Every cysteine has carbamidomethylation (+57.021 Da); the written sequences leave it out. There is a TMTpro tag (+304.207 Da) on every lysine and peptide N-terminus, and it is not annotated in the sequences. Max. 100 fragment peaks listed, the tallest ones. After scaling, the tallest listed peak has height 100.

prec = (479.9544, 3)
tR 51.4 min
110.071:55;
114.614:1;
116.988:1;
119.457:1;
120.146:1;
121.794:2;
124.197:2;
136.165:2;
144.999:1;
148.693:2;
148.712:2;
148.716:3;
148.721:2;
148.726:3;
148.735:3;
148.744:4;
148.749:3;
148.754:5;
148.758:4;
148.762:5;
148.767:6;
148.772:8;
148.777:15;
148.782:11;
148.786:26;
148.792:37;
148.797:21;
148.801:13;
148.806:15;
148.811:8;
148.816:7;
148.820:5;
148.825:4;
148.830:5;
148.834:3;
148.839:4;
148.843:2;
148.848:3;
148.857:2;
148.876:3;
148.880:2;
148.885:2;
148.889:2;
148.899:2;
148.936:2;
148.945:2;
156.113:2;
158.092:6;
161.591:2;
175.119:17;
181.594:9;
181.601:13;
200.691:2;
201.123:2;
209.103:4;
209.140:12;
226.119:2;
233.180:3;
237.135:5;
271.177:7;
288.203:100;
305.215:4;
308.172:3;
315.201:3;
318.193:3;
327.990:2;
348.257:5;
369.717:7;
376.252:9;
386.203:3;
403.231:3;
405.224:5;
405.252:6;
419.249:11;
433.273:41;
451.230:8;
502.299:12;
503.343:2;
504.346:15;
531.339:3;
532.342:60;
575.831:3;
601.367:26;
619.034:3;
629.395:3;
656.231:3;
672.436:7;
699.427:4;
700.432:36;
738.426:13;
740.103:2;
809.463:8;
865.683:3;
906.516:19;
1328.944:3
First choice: AGVPAHVVDLR
Chance of being right: 99%
Alternatives: none found
Modified residues: only the fixed ones
Elemental formula: C58[13C]7H109N17[15N]2O17
Error: -0.7 ppm
Intensity explained: 61%
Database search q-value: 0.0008
Taxon: Mus musculus
Cleavage: one end was not made by the enzyme
Order not shown by the fragments: none
Peaks accounted for:
y(1)	175.119
y(2)	288.203
y(3)	403.231
y(4)	502.299
y(5)	601.367
y(6)	738.426
y(6) 2+	369.717
y(7)	809.463
y(8)	906.516
b(1)	376.252
b(2)	433.273
b(3)	532.342
b(4)	629.395
b(5)	700.432
b(6) 2+	419.249
b(9) 2+	575.831
y(1)-NH3	158.092
y(2)-NH3	271.177
y(3)-NH3	386.203
a(1)	348.257
a(3)	504.346
a(5)	672.436
internal-AH	209.103
internal-HV-CO	209.140
internal-HV	237.135
internal-AHV	308.172
internal-VPAH	405.224
internal-HVVD	451.230
Imm-H	110.071
cleaved tag	305.215

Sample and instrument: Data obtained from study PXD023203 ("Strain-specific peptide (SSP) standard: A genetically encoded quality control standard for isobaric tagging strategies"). Sample from Mus musculus. Conditions of this sample: material: liver; mixed channels: liver from 8 mouse strains (129S1/SvImJ, A/J, C57BL/6J, CAST/EiJ, NOD/ShiLtJ, NZO/HlLtJ, PWK/PhJ, WSB/EiJ). Digested with trypsin. How were the spectra acquired? On Orbitrap Eclipse, using HCD.